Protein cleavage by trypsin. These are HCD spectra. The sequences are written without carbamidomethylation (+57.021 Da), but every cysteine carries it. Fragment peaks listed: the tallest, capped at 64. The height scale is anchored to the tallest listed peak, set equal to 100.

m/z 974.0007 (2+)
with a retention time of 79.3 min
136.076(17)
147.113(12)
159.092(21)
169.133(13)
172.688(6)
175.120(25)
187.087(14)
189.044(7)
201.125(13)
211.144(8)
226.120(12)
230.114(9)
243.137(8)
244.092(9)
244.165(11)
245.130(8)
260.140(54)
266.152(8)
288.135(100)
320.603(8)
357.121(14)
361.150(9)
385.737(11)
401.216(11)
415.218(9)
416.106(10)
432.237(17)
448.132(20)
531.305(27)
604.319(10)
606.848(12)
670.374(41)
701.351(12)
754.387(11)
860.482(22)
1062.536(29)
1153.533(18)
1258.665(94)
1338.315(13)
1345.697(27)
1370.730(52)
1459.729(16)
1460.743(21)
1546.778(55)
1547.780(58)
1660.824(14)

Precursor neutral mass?
1945.987 Da. Working: subtract the proton mass 1.00728 from the m/z, then multiply by 2.

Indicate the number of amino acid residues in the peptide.
Peptide length = 17 residues.

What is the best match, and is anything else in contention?
TWISNSPVSDVMVVWAR
Confidence: 99%
Not ruled out: none

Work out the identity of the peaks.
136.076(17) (?)
147.113(12) (?)
159.092(21) (immonium W)
169.133(13) (?)
172.688(6) (?)
175.120(25) (y1)
187.087(14) (?)
189.044(7) (?)
201.125(13) (internal IS)
211.144(8) (?)
226.120(12) (?)
230.114(9) (?)
243.137(8) (?)
244.092(9) (?)
244.165(11) (?)
245.130(8) (?)
260.140(54) (a2)
266.152(8) (?)
288.135(100) (b2)
320.603(8) (?)
357.121(14) (?)
361.150(9) (?)
385.737(11) (?)
401.216(11) (b3)
415.218(9) (?)
416.106(10) (?)
432.237(17) (y3)
448.132(20) (?)
531.305(27) (y4)
604.319(10) (?)
606.848(12) (?)
670.374(41) (?)
701.351(12) (?)
754.387(11) (?)
860.482(22) (y7)
1062.536(29) (y9)
1153.533(18) (?)
1258.665(94) (y11)
1338.315(13) (?)
1345.697(27) (y12)
1370.730(52) (?)
1459.729(16) (y13)
1460.743(21) (y13 iso1)
1546.778(55) (y14)
1547.780(58) (y14 iso1)
1660.824(14) (?)

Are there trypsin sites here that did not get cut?
Count: 0.

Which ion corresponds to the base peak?
The annotation at m/z 288.135 is b2, which stands for the first 2 residues (TW), charge 1+.

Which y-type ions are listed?
y1, y3, y4, y7, y9, y11, y12, y13 and y14.

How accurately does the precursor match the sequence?
Calculated m/z: 973.9933; error: +7.6 ppm.